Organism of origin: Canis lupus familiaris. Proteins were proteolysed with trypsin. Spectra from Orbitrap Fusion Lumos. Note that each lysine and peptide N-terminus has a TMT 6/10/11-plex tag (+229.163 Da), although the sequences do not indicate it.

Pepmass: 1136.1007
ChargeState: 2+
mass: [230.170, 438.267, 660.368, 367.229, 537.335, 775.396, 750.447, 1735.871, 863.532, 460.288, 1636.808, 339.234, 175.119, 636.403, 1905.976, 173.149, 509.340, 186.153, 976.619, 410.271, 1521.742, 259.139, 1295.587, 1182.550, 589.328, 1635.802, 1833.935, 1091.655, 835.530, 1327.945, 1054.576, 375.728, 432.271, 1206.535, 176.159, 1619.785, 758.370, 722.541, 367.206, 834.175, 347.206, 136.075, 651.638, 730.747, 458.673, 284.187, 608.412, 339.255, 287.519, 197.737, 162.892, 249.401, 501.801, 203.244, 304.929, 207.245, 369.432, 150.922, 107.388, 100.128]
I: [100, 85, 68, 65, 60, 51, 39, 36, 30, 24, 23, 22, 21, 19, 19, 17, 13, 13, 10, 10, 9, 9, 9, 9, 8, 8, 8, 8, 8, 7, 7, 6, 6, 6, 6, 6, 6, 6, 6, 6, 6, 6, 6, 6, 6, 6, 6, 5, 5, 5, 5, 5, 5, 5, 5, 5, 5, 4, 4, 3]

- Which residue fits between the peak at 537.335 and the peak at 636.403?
  The two peaks differ by 99.068; this matches valine (V), residue mass 99.068.

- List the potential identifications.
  {"HAVVNLINYQDDAELATR": 0.99}

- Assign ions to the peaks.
  Imm-Y	136.075
y1	175.119
cleaved tag	230.170
y2-NH3	259.139
a1	339.234
y3	347.206
b1	367.229
a2	410.271
b2	438.267
y4	460.288
a3	509.340
b3	537.335
y5	589.328
a4	608.412
b4	636.403
y6	660.368
b5	750.447
y7-NH3	758.370
y7	775.396
a6	835.530
b6	863.532
b7	976.619
y11	1295.587
y13	1521.742
y14	1635.802
y16	1833.935

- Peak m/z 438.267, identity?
  The peak at m/z 438.267 is assigned to b2, which represents the first 2 residues (HA), charge 1+.

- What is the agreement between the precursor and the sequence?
  The expected m/z is 1136.1002, making the error +0.5 ppm.

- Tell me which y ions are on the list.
  y1, y3, y4, y5, y6, y7, y11, y13, y14 and y16.